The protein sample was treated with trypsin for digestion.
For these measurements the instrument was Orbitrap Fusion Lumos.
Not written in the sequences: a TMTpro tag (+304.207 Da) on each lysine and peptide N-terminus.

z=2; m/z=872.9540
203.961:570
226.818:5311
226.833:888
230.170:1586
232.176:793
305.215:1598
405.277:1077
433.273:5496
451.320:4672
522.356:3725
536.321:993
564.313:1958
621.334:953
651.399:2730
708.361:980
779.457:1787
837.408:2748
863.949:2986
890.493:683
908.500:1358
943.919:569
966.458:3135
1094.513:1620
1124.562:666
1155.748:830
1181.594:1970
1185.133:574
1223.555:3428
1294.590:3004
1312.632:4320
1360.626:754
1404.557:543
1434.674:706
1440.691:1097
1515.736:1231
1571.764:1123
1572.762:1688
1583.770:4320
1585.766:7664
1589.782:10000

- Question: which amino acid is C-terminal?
  That is lysine (K).

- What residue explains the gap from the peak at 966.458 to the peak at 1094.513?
  The observed gap, 128.055, agrees with the residue mass of glutamine (Q), 128.059.

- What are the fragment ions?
  whole tag = 305.215; a1+ = 405.277; b1+ = 433.273; y1+ = 451.320; y2+ = 522.356; a2+ = 536.321; b2+ = 564.313; b3+ = 621.334; y3+ = 651.399; b4+ = 708.361; y4+ = 779.457; b5+ = 837.408; prec-H2O++ = 863.949; y5-H2O+ = 890.493; y5+ = 908.500; b6+ = 966.458; b7+ = 1094.513; y8+ = 1181.594; b8+ = 1223.555; b9+ = 1294.590; y9+ = 1312.632

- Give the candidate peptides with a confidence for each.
  QMGSEEQEAK
P(correct): 99%
Next best: none found

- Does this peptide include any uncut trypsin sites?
  No.